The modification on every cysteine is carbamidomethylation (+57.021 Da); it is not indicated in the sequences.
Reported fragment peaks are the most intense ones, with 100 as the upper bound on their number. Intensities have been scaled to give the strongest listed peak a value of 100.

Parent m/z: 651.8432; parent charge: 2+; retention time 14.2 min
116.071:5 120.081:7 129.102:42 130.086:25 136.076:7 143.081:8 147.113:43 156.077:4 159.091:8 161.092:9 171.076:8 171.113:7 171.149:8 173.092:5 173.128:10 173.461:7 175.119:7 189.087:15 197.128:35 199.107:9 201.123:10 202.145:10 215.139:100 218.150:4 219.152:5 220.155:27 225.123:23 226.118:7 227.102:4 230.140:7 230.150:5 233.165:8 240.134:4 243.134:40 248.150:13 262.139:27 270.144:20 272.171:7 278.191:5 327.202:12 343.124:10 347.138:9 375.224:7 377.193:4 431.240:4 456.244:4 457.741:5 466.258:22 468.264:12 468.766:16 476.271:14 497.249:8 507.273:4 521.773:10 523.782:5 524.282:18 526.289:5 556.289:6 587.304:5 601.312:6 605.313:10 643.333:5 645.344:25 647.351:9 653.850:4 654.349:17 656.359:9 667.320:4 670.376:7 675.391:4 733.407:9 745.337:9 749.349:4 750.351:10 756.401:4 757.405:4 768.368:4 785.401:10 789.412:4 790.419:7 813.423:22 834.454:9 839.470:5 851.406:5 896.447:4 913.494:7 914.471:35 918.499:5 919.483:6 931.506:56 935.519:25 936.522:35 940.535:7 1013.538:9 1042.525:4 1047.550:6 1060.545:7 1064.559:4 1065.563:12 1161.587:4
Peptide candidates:
- ELEPTKETLDK [99%]
Modifications: none; Mass error: +0.3 ppm; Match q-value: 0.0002; Precursor neutral mass: 1301.672 Da
Peak annotations: y1-18 129.102, y1-17 130.086, y1 147.113, a2 215.139, b2-18 225.123, b2 243.134, y2 262.139, internal PTK 327.202, y3 375.224, internal EPTK 456.244, y8-17^2+ 457.741, y8^2+ 466.258, y4 476.271, y9-18^2+ 521.773, y5-18 587.304, y5 605.313, parent-17^2+ 643.333, internal PTKETL 670.376, y6 733.407, y7 834.454, y8-18 913.494, y8 931.506, y9 1060.545

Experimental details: Proteolysis: trypsin. Mass spectrometer: Orbitrap Fusion. Fragmentation method: HCD.